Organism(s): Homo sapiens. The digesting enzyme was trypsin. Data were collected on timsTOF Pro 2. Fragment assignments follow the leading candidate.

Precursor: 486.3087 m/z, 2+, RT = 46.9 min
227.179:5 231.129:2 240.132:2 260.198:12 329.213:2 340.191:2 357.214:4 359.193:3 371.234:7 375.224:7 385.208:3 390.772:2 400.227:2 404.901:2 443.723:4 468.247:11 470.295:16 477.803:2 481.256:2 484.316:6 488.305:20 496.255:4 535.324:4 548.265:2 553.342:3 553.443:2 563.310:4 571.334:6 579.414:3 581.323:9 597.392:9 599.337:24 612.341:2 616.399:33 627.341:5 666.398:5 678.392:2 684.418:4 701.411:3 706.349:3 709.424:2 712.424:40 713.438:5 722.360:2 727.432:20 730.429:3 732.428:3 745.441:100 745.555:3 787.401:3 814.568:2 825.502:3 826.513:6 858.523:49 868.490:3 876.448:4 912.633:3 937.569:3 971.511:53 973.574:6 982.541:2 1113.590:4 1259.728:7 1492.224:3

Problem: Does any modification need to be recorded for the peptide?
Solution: No.

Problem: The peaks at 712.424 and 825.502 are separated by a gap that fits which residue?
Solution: Difference 113.078, in line with leucine or isoleucine (L/I) (residue mass 113.084).

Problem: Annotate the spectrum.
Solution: 260.198: y(2)+, 357.214: y(3)-H2O+, 375.224: y(3)+, 470.295: y(4)-H2O+, 484.316: b(4)+, 488.305: y(4)+, 597.392: b(5)+, 616.399: y(5)+, 712.424: b(6)+, 727.432: y(6)-H2O+, 745.441: y(6)+, 825.502: b(7)+, 858.523: y(7)+

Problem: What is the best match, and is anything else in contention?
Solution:
1) LIEKLDIK, secure, 99%

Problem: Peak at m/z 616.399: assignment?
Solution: m/z: 616.399 | Ion: y(5)+ | Description: the last 5 residues (KLDIK), charge 1+